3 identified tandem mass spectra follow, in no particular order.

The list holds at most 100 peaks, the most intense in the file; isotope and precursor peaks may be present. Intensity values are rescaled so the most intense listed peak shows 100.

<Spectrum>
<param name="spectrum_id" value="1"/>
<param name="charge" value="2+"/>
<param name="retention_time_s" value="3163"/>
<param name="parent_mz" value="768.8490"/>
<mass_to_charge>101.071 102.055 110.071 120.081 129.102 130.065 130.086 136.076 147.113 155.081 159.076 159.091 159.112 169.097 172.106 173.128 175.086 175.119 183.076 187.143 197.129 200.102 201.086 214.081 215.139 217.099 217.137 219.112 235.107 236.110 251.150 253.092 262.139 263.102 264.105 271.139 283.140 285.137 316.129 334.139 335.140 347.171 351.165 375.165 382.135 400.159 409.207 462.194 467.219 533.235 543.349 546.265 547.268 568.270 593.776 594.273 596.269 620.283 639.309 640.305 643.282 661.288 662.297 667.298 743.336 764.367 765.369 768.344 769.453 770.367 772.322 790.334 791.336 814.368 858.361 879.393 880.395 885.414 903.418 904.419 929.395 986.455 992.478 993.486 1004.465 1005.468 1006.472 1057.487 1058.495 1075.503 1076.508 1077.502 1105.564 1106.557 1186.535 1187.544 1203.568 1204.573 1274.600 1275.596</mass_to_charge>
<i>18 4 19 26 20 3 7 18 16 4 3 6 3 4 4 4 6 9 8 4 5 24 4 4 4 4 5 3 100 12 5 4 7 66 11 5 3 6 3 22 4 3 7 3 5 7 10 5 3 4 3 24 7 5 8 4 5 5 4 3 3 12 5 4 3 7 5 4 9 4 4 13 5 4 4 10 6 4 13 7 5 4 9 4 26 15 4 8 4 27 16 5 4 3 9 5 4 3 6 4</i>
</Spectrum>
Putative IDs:
- DFAQATLEDHFDK (99%)
Molecular formula: C68H97N17O24
Share of listed intensity explained: 75%
Bonds covered: 11 of 12
Taxon: Drosophila melanogaster
Marked peaks: 147.11: y1; 262.14: y2; 409.21: y3; 546.27: y4; 661.29: y5; 790.33: y6; 903.42: y7; 1004.47: y8; 1075.50: y9; 1203.57: y10; 1274.60: y11; 263.10: b2; 334.14: b3; 462.19: b4; 533.24: b5; 129.10: y1-H2O; 130.09: y1-NH3; 643.28: y5-H2O; 772.32: y6-H2O; 885.41: y7-H2O; 986.46: y8-H2O; 1057.49: y9-H2O; 1186.54: y10-NH3; 593.78: y10-NH3^2; 316.13: b3-H2O; 235.11: a2; 172.11: int(AQ-CO); 187.14: int(TL-CO); 197.13: int(TL-H2O); 200.10: int(AQ); 215.14: int(TL); 219.11: int(FA); 253.09: int(DH); 271.14: int(AQA); 347.17: int(FAQ); 382.14: int(EDH); 400.16: int(DHF); 101.07: immonium Q; 102.06: immonium E; 110.07: immonium H; 120.08: immonium F; 236.11: a2 13C; 264.11: b2 13C; 335.14: b3 13C; 547.27: y4 13C; 594.27: y10-NH3^2 13C; 662.30: y5 13C; 791.34: y6 13C; 904.42: y7 13C; 1005.47: y8 13C; 1006.47: y8 13C2; 1058.50: y9-H2O 13C; 1076.51: y9 13C; 1077.50: y9 13C2; 1187.54: y10-NH3 13C; 1204.57: y10 13C; 1275.60: y11 13C

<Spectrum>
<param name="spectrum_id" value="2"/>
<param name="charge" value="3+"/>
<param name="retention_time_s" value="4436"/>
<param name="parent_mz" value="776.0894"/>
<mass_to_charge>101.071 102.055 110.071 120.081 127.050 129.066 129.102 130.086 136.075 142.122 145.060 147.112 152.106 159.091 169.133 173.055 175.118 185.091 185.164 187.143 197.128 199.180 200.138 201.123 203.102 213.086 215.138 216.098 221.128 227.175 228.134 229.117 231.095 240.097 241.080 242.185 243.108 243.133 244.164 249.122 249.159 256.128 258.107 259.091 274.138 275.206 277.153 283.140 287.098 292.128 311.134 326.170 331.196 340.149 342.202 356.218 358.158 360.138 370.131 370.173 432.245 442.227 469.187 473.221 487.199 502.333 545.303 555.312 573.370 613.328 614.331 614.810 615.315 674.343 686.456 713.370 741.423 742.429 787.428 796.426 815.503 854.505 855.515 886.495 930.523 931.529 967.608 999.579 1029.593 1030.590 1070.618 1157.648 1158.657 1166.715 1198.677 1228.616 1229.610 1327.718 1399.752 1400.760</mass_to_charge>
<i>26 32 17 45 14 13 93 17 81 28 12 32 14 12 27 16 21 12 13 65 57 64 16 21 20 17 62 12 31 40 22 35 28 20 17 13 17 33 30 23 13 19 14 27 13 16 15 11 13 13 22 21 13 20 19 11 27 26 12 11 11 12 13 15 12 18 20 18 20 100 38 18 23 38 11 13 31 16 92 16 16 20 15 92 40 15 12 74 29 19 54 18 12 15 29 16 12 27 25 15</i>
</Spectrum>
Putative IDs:
- LTEEVELLNQQVDELANLKK (99%)
Molecular formula: C101H172N26O36
Share of listed intensity explained: 26%
Bonds covered: 12 of 19
Taxon: Drosophila melanogaster
Marked peaks: 147.11: y1; 275.21: y2; 502.33: y4; 573.37: y5; 686.46: y6; 815.50: y7; 930.52: y8; 1029.59: y9; 1157.65: y10; 1399.75: y12; 215.14: b2; 473.22: b4; 129.10: y1-H2O; 130.09: y1-NH3; 197.13: b2-H2O; 326.17: b3-H2O; 187.14: a2; 101.07: immonium Q; 102.06: immonium E; 931.53: y8 13C; 1030.59: y9 13C; 1158.66: y10 13C; 1400.76: y12 13C

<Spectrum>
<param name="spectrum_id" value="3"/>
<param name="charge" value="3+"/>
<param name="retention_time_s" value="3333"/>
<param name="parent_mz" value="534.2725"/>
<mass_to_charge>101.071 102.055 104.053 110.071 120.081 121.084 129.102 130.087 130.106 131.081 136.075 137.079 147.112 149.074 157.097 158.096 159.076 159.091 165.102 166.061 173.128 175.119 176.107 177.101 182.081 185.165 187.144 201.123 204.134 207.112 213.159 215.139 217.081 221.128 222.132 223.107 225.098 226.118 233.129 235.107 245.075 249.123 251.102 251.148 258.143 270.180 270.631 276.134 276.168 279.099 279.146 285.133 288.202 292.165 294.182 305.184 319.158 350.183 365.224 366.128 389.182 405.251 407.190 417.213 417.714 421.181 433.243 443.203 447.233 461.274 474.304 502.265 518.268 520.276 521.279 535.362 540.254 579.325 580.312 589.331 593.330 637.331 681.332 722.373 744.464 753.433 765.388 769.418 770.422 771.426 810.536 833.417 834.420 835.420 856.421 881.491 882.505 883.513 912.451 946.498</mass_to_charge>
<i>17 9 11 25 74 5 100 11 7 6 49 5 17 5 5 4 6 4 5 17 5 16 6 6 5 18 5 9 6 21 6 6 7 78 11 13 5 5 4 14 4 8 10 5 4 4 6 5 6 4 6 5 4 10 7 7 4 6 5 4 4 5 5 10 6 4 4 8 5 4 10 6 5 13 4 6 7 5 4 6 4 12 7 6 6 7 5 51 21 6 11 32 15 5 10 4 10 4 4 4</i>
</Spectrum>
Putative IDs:
- TFDYKIPM[+15.9949]DSVLR (99%)
Molecular formula: C72H113N17O22S
Share of listed intensity explained: 43%
Bonds covered: 7 of 12
Taxon: Drosophila melanogaster
Marked peaks: 175.12: y1; 288.20: y2; 474.30: y4; 589.33: y5; 833.42: y7; 417.21: y7^2; 946.50: y8; 249.12: b2; 769.42: y7-CH4SO; 882.51: y8-CH4SO; 221.13: a2; 405.25: int(YKI); 407.19: int(DYK); 520.28: int(DYKI); 104.05: immonium M; 120.08: immonium F; 136.08: immonium Y; 121.08: immonium F 13C; 137.08: immonium Y 13C; 222.13: a2 13C; 417.71: y7^2 13C; 521.28: int(DYKI) 13C; 770.42: y7-CH4SO 13C; 771.43: y7-CH4SO 13C2; 834.42: y7 13C; 835.42: y7 13C2; 883.51: y8-CH4SO 13C

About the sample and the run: Biological source: Drosophila melanogaster. The protease used was trypsin. Instrument = Q Exactive; fragmentation = HCD.